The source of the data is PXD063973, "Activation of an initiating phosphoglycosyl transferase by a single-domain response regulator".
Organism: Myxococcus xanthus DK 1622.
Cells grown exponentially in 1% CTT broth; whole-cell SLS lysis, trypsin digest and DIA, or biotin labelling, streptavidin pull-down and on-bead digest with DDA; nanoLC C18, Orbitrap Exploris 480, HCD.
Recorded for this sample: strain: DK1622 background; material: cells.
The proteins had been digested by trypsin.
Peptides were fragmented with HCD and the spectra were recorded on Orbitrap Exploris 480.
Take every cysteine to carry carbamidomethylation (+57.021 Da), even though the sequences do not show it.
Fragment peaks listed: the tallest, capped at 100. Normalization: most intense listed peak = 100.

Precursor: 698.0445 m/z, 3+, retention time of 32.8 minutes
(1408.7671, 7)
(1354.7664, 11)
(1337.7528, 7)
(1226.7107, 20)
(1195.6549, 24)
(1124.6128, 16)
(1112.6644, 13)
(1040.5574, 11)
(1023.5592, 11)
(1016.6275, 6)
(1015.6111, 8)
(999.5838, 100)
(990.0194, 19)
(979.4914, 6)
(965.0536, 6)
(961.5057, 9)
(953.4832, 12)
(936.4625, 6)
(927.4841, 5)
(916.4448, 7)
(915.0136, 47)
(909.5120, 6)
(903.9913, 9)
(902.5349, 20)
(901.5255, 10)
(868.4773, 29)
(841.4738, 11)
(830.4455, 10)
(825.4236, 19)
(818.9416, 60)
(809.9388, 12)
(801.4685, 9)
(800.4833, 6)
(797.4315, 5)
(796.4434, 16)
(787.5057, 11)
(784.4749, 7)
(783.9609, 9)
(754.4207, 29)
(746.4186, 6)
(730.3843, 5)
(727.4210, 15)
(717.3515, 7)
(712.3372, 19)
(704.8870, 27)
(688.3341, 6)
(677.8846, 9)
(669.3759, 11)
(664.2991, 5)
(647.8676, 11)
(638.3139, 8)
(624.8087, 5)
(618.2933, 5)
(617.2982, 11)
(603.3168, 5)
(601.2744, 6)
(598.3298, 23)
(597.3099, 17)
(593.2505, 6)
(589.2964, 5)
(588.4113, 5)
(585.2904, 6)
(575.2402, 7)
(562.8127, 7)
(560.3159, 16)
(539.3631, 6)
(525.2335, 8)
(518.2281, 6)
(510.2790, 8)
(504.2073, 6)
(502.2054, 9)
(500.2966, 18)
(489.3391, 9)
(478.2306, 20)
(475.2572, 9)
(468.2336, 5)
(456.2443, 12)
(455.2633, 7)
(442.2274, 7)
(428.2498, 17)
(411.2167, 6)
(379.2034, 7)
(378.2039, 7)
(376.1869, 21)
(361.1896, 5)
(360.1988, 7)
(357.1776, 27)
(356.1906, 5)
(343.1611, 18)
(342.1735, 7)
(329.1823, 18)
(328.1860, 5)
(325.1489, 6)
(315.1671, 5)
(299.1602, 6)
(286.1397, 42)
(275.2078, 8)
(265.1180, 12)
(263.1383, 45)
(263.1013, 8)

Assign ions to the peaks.
286.1397 b3
325.1489 int EVN-H2O
328.1860 int VEV
329.1823 a4
343.1611 int EVN
357.1776 b4
360.1988 y3
428.2498 a5
442.2274 int VEVN
455.2633 y8 2+
456.2443 b5
560.3159 y5
562.8127 y10 2+
585.2904 b6
598.3298 y11 2+
647.8676 y12 2+
704.8870 y13 2+
754.4207 y14 2+
796.4434 y7
809.9388 y15-H2O 2+
818.9416 y15 2+
868.4773 y16 2+
903.9913 y17 2+
961.5057 y18 2+
990.0194 y19 2+
1124.6128 y10
1195.6549 y11
1408.7671 y13

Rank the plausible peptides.
LGDAVEVNVATNLVHSLGQR
Certainty: confident
Next best: none in contention
Probable co-eluting peptide: YVFDIVQNLPDAQVTLKK (3+, m/z 697.72): b2 263.1383, y2 275.2078, y4 489.3391, b4 525.2335, y5 588.4113, b5 638.3139, y7 787.5057, y8 902.5349, b8 979.4914, y9 999.5838, y10 1112.6644, y11 1226.7107, y12 1354.7664